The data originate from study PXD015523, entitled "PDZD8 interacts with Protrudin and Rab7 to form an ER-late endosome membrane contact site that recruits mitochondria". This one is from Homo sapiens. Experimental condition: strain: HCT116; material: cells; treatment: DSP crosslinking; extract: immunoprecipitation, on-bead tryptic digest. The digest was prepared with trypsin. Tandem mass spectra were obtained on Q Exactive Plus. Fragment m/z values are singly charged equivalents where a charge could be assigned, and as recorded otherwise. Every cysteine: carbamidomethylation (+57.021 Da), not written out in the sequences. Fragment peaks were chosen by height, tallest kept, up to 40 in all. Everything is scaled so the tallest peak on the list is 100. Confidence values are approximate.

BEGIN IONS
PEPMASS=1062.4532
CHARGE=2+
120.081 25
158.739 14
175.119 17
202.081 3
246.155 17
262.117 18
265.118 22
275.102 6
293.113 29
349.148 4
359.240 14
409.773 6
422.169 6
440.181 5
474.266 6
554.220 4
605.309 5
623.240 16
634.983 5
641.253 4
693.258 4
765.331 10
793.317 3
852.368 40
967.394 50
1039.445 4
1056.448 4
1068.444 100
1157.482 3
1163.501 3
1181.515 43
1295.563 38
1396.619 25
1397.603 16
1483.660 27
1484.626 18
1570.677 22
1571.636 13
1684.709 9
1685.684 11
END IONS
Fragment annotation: 1068.444 (y9), 967.394 (y8), 1181.515 (y10), 852.368 (y7), 1295.563 (y11), 293.113 (b2), 1483.660 (y13), 120.081 (immonium F), 1396.619 (y12), 1570.677 (y14), 265.118 (a2), 262.117 (internal FN), 175.119 (y1), 246.155 (y2), 623.240 (b5-H2O), 359.240 (y3), 765.331 (y6), 1684.709 (y15), 422.169 (b3-H2O), 474.266 (y4), 275.102 (b2-H2O), 440.181 (b3), 605.309 (y5), 1039.445 (b9-NH3), 1056.448 (b9), 554.220 (b4), 641.253 (b5), 349.148 (internal FNS), 202.081 (internal NS), 1163.501 (y10-H2O)
Best match: EYFNSSTNLTDSCMDLAR
Conf.: 0.99
Next best: nothing close
Modifications: only the fixed ones
Calculated monoisotopic mass: 2122.8936 Da
Error: -0.8 ppm
Matched intensity: 86%
Backbone bonds with an ion: 16 of 17
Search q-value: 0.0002
Protein's organism: Homo sapiens
Measured neutral mass: 2122.892 Da
Stretches of unproven order: E1-Y2